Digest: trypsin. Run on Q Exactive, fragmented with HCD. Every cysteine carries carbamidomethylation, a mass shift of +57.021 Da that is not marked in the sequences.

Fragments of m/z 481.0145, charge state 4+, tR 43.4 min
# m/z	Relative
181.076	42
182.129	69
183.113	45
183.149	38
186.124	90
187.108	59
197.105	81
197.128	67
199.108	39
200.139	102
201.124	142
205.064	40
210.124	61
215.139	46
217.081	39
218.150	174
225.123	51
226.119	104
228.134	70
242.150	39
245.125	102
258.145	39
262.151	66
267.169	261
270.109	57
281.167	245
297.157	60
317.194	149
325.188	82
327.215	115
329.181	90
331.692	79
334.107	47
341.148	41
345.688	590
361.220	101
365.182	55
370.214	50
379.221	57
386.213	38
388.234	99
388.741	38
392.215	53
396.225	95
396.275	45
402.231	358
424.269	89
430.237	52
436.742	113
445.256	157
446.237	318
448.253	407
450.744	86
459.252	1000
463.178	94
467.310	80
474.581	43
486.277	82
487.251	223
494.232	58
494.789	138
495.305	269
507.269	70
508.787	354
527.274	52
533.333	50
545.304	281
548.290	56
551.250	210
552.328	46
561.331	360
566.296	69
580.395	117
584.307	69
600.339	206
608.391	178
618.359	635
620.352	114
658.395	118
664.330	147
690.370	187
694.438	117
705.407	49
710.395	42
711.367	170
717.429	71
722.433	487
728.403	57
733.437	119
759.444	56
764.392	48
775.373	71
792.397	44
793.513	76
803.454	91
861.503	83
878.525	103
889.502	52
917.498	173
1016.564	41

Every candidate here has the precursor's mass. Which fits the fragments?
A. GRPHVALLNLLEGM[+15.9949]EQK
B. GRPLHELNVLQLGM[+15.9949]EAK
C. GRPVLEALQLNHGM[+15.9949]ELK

(B)

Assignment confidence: 0.99
Interpreted peaks: [(197.105, "b2-NH3"), (200.139, "y2-H2O"), (201.124, "y2-NH3"), (218.150, "y2"), (281.167, "b5++"), (329.181, "y3-H2O"), (334.107, "GM[+15.9949]E internal"), (345.688, "b6++"), (396.275, "a4"), (402.231, "b7++"), (424.269, "b4"), (450.744, "b8-NH3++"), (459.252, "b8++"), (487.251, "y5-CH4SO"), (494.232, "y4"), (508.787, "b9++"), (533.333, "a5"), (551.250, "y5"), (561.331, "b5"), (600.339, "y6-CH4SO"), (620.352, "b11-H2O++"), (664.330, "y6"), (690.370, "b6"), (705.407, "b13-H2O++"), (775.373, "y7-NH3"), (792.397, "y7"), (803.454, "b7"), (889.502, "a8"), (917.498, "b8"), (1016.564, "b9")]